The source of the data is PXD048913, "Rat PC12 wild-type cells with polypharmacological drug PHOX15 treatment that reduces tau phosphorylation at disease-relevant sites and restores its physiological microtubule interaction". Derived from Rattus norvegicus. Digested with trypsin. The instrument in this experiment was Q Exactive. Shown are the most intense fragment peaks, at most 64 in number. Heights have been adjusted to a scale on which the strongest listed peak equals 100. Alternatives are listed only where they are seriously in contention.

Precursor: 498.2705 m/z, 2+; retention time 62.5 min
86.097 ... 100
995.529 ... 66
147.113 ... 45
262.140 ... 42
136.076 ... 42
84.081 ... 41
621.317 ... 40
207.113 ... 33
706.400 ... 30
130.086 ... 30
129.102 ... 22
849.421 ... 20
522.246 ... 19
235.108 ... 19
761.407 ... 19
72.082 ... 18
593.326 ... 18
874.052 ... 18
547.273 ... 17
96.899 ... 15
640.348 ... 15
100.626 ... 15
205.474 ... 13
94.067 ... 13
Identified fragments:
  147.113 y1
  262.140 y2
  522.246 b4
  621.317 b5
  849.421 b7
  129.102 y1-H2O
  130.086 y1-NH3
  593.326 a5
  995.529 precursor
  207.113 int FS-CO
  235.108 int FS
  72.082 imm(V)
  84.081 imm(K-NH3)
  86.097 imm(L/I)
Proposed peptide: RFSMVIDK
Assignment confidence: high
PTMs: none
Chemical formula: C44H74N12O12S
Precursor error: -0.5 ppm
Intensity explained: 72%
Backbone bonds with an ion: 4 of 7
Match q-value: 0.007
Protein's organism: Rattus norvegicus
Residues the ladder does not order: R1-M4